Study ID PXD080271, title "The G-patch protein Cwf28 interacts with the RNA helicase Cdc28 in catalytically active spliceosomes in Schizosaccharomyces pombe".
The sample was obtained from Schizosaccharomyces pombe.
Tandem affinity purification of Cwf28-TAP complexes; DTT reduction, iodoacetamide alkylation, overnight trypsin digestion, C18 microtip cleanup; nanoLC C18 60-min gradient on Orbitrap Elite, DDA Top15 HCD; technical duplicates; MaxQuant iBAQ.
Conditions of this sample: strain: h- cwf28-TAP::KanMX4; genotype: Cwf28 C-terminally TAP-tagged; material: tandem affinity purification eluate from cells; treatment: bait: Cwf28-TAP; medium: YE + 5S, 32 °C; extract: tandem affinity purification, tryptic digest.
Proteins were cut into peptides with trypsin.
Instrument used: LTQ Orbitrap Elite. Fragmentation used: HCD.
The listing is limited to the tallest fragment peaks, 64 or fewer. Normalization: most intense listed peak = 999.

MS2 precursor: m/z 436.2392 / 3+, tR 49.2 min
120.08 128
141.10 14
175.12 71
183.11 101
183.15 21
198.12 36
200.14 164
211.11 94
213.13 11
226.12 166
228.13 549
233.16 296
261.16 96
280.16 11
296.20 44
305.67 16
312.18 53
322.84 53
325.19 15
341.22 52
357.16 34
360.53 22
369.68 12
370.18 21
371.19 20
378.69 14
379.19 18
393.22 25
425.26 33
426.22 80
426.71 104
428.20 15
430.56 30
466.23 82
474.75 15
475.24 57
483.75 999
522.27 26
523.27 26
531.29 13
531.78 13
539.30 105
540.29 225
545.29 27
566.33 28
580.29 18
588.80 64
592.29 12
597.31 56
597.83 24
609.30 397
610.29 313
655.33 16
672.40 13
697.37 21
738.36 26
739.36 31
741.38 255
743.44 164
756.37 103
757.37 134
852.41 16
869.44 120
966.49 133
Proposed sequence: LNLPQMANLHR
Estimated confidence: 99%
Elemental formula: C56H95N19O15S; Explained intensity: 61%; Backbone bonds with an ion: 10 of 10; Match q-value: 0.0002; Organism: Schizosaccharomyces pombe; Measured neutral mass: 1305.696 Da; Residues the ladder does not order: none
What each peak is: 175.12 -> y1 +R; 312.18 -> y2 +H; 425.26 -> y3 +L; 213.13 -> y3^2; 539.30 -> y4 +N; 305.67 -> y5^2 +A; 741.38 -> y6 +M; 371.19 -> y6^2; 869.44 -> y7 +Q; 966.49 -> y8 +P; 483.75 -> y8^2; 322.84 -> y8^3; 540.29 -> y9^2 +L; 360.53 -> y9^3; 597.31 -> y10^2 +N; 228.13 -> b2 +LN; 341.22 -> b3 +L; 566.33 -> b5 +PQ; 697.37 -> b6 +M; 852.41 -> y7-NH3; 426.71 -> y7-NH3^2; 475.24 -> y8-NH3^2; 531.78 -> y9-NH3^2; 588.80 -> y10-NH3^2; 211.11 -> b2-NH3; 200.14 -> a2; 430.56 -> p-NH3^3; 198.12 -> internal-PQ-CO; 226.12 -> internal-PQ; 325.19 -> internal-NLP; 357.16 -> internal-PQM; 428.20 -> internal-PQMA; 655.33 -> internal-PQMANL